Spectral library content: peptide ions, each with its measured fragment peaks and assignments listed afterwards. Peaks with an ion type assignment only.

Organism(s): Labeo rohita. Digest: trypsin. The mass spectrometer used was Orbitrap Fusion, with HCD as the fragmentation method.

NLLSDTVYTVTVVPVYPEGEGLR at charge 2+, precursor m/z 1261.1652
175.12=3.22% "y1",
200.14=8.76% "a2",
228.13=9.57% "b2",
341.22=11.17% "b3",
345.22=5.35% "y3",
410.24=3.10% "b4-H2O",
428.25=3.88% "b4",
531.29=8.06% "y5",
543.27=3.18% "b5",
626.31=7.15% "b6-H2O",
644.32=7.58% "b6",
725.38=11.83% "b7-H2O",
743.39=9.34% "b7",
757.38=16.00% "y7",
906.45=5.05% "b8",
920.44=8.55% "y8",
989.48=5.15% "b9-H2O",
1007.50=4.23% "b9",
1088.56=6.35% "b10-H2O",
1116.56=100.00% "y10",
1189.60=4.82% "b11-H2O",
1215.63=47.24% "y11",
1314.69=13.16% "y12",
1415.74=27.51% "y13",
1416.74=27.51% "y13 iso1",
1514.81=8.54% "y14",
1515.81=10.93% "y14 iso1",
1615.85=9.64% "y15",
1616.86=12.84% "y15 iso1",
1778.92=9.19% "y16",
1779.92=12.38% "y16 iso1"
Assignment confidence: firm